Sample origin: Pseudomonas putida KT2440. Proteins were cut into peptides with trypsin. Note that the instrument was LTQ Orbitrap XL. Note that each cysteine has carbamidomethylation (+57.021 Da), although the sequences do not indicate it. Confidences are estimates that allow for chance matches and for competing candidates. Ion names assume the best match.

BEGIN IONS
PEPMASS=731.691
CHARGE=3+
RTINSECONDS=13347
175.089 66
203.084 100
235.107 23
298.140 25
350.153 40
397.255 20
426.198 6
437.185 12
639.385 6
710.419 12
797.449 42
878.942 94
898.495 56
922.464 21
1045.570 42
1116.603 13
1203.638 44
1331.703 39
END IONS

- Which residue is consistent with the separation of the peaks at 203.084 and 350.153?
  Spacing 147.069 -> phenylalanine (F), residue mass 147.068.

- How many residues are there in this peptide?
  Residue count: 21.

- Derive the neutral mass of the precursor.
  Subtract 1.00728 from the m/z and multiply the result by 3: 2192.051 Da.

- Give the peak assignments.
  y3 +HLK 397.255 | y5 +LE 639.385 | y6 +A 710.419 | y7 +S 797.449 | y8 +T 898.495 | y9 +F 1045.570 | y10 +A 1116.603 | y11 +S 1203.638 | y13 +GA 1331.703 | y17^2 878.942 | y18^2 +S 922.464 | b2 +MA 203.084 | b3 +F 350.153 | b4 +S 437.185 | a2 175.089 | internal FS 235.107 | internal PAE 298.140 | internal PAEQ 426.198

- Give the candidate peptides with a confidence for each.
    MAFSPAEQGASAFTSALEHLK | 99%

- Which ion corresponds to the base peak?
  m/z 203.084 = b2; the first 2 residues (MA), charge 1+.

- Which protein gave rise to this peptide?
  Phosphogluconate dehydratase (edd, Q88P43), residues 588 to 608.

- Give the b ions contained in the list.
  b2, b3 and b4.

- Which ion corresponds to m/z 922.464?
  Peak m/z 922.464 -> y18^2: the last 18 residues (SPAEQGASAFTSALEHLK), charge 2+.